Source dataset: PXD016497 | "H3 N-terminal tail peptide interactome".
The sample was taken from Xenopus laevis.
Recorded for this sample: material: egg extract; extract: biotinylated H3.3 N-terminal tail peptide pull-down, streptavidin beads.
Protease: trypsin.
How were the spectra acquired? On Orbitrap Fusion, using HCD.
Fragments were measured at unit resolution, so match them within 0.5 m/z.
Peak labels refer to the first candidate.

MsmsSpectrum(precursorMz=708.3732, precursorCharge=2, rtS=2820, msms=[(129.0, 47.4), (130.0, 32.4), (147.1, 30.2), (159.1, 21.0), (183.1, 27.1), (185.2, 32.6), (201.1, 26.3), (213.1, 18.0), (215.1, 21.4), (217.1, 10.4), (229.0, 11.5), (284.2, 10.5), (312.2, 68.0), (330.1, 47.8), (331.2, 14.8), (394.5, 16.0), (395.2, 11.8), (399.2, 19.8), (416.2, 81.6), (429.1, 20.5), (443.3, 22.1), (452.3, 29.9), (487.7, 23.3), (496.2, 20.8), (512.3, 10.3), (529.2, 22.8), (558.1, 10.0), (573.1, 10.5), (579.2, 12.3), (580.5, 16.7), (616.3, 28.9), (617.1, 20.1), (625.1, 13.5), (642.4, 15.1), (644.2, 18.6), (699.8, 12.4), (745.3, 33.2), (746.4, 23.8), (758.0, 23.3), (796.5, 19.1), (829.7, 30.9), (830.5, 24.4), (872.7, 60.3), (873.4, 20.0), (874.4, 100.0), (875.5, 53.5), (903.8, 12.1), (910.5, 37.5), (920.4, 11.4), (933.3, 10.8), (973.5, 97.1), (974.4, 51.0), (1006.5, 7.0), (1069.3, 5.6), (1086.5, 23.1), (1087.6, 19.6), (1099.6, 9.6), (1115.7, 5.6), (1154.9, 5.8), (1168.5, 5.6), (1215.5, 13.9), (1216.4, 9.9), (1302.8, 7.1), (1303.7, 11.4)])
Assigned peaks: y4 = 416.2, y5 = 529.2, y6 = 616.3, y7 = 745.3, y8 = 874.4, y9 = 973.5, y9 2+ = 487.7, y10 = 1086.5, y11 = 1215.5, y12 = 1302.8, b2 = 201.1, b3 = 330.1, b4 = 443.3, y2-NH3 = 215.1, y4-NH3 = 399.2, y5-NH3 = 512.3, b2-H2O = 183.1, b3-H2O = 312.2, y8 13C = 875.5, y9 13C = 974.4, y10 13C = 1087.6, y11 13C = 1216.4
Possible sequences:
1) ISEIVEESLPSGR: 0.99
Theoretical neutral mass: 1414.7304 Da | Precursor error: +1.0 ppm | Intensity explained: 51% | Backbone bonds with an ion: 9 of 12 | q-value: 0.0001 | Neutral mass: 1414.732 Da | Order taken from the database: P10-R13